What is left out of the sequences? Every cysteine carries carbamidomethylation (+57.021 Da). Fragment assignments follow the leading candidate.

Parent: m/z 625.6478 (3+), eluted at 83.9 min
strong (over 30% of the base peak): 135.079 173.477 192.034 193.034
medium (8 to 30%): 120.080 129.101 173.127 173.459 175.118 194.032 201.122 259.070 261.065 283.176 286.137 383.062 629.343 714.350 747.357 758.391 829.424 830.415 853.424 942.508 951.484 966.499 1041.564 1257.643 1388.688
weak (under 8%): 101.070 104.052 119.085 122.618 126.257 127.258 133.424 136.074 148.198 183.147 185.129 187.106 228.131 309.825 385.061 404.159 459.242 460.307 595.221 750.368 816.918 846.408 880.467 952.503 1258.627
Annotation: 175.12 [y1]; 459.24 [y3]; 629.34 [y5]; 758.39 [y6]; 829.42 [y7]; 942.51 [y8]; 1041.56 [y9]; 1257.64 [y11]; 1388.69 [y12]; 228.13 [b3]; 750.37 [y13-NH3²⁺]; 101.07 [imm(Q)]; 104.05 [imm(M)]; 120.08 [imm(F)]
ID: IGGMQMDTVLAEGLHFR, probability 99%
Elemental formula: C81H131N23O24S2
Monoisotopic mass: 1873.9179 Da
Precursor mass error: +2.0 ppm
Share of listed intensity explained: 21%
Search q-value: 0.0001
Protein match: Prohibitin-2 (H4Q32_003832, A0ABQ8MX05)
Location: 146-162
Order not fixed by the main ion series: I1-G3, M4-Q5, D7-T8, G13-L14, H15-F16

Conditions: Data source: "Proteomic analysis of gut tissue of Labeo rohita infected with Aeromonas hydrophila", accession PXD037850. Source organism: Labeo rohita. Proteins were cut into peptides with trypsin. Instrument: Orbitrap Fusion (fragmentation by HCD).